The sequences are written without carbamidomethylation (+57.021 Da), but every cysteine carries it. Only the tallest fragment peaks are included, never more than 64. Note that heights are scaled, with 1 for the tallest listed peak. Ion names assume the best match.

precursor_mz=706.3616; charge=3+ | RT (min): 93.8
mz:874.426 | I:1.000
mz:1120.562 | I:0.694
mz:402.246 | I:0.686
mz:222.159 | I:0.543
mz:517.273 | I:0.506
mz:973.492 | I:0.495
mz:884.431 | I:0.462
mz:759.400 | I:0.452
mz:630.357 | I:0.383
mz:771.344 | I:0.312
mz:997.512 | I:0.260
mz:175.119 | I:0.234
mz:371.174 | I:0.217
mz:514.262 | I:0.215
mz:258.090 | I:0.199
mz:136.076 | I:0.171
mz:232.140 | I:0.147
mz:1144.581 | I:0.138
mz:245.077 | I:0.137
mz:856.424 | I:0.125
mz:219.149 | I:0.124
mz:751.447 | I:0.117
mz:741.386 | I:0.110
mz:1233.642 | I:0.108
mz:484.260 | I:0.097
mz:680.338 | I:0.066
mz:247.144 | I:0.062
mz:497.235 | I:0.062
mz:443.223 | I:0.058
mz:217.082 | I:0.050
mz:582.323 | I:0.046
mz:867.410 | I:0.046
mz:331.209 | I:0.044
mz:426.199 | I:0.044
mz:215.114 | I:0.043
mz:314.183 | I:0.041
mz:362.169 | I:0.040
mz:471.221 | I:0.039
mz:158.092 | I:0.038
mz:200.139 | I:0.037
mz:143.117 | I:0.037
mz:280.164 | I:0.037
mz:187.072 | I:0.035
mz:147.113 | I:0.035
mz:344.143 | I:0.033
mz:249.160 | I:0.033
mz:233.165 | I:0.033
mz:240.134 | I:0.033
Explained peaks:
158.092  y1-NH3
175.119  y1
187.072  int. DA
200.139  b2
215.114  y2-NH3
217.082  int. DE-CO
219.149  int. FV-CO
232.140  y2
245.077  int. DE
247.144  int. FV
258.090  int. PC
314.183  y3-NH3
331.209  y3
344.143  int. VDE
362.169  int. FVD
371.174  int. PCI
402.246  y4
426.199  b4-NH3
443.223  b4
484.260  int. PCII
497.235  b5-NH3
514.262  b5
517.273  y5
630.357  y6
741.386  y7-H2O
759.400  y7
771.344  b7
867.410  b8-NH3
874.426  y8
884.431  b8
973.492  y9
997.512  b9
1120.562  y10
1144.581  b10
1233.642  y11
First choice: AKENAPCIIFVDEIDAVGR, secure
Modified residues: only the fixed ones
Calculated monoisotopic mass: 2116.0623 Da
Error: +0.3 ppm
Cleavages seen: 15 of 18
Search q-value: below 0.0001
Source protein: AAA+ ATPase domain-containing protein (KK1_016877, A0A151T5N6)
Protein positions: 318-336
Precursor neutral mass: 2116.063 Da

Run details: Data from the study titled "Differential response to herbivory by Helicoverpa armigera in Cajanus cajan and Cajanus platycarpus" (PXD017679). Sample source (organism): Cajanus cajan. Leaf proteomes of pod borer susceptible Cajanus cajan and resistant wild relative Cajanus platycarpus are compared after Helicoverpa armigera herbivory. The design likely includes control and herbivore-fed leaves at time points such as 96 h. Conditions of this sample: material: leaf. The digestion used trypsin. The mass spectrometer was Q Exactive HF.